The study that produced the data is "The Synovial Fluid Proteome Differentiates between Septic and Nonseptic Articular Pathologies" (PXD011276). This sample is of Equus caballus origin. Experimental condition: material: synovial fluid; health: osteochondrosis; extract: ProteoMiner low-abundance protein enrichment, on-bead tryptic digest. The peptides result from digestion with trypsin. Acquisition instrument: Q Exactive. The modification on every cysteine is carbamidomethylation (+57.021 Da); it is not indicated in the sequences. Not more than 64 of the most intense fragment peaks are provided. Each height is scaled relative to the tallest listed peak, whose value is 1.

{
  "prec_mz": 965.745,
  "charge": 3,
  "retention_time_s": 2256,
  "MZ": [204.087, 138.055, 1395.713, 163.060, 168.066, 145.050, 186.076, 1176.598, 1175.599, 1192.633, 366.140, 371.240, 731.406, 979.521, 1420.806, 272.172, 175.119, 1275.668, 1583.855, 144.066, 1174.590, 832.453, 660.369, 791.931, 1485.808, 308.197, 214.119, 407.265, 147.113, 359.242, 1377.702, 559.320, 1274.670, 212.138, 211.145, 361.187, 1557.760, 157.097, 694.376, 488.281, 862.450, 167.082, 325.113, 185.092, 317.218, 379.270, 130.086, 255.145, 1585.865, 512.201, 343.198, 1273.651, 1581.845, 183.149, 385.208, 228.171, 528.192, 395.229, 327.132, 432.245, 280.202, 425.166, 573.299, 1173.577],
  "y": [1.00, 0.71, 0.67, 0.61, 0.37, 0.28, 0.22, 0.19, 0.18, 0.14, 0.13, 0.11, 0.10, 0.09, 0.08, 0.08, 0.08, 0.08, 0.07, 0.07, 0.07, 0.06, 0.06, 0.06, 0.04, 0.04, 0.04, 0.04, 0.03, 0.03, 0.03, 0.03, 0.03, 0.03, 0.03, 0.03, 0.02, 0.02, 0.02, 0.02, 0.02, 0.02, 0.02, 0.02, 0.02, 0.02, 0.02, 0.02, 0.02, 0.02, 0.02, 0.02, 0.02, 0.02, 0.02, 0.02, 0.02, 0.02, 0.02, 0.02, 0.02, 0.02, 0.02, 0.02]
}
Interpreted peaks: y1 175.119, y3 359.242, y4 488.281, y5 559.320, y6 660.369, y7 731.406, y8 832.453, y9 979.521, b2 214.119, b3 361.187, oxonium HexNAc fragment 138.055, oxonium HexNAc fragment 144.066, oxonium HexNAc-2H2O 168.066, oxonium HexNAc-H2O 186.076, oxonium HexNAc 204.087, oxonium HexHexNAc 366.140, oxonium Hex2HexNAc 528.192, Y0 1192.633, Y1 1395.713, int(AEAL) 385.208
Proposed peptide: VNFTATAEALR plus an N-glycan near 1703 Da; its composition is open
Estimated confidence: 0.90